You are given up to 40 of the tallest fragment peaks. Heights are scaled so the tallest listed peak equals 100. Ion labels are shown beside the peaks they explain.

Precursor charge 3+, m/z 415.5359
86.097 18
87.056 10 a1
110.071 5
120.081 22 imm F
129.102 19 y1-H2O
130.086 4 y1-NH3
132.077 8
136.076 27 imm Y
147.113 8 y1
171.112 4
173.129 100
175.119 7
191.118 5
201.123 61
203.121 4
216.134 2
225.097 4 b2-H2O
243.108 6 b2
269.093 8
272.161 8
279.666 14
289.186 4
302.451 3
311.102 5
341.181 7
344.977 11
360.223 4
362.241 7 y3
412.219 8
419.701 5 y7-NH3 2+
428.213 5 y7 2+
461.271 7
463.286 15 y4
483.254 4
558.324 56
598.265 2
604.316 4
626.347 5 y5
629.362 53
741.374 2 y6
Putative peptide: NQFNDYTSKK (0.99)
PTMs: none; Molecular formula: C54H81N15O19; Calculated mass: 1243.5833 Da; Precursor mass error: +2.0 ppm; Share of listed intensity explained: 25%; Backbone bonds with an ion: 7 of 9; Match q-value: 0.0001
Probable second peptide in the scan: SLAPTAAAK/2 at m/z 415.24, with b2 201.123, b3 272.161, y3 289.186, y4 360.223, y5 461.271, y6 558.324, y7 629.362

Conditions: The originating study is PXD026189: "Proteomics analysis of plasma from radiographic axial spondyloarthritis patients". Source species: Homo sapiens. Conditions of this sample: material: depleted plasma; time: baseline; treatment: none (pre-treatment); clinical group: axial spondyloarthritis, responder. Proteins were subjected to digestion with trypsin. The instrument used was Q Exactive HF.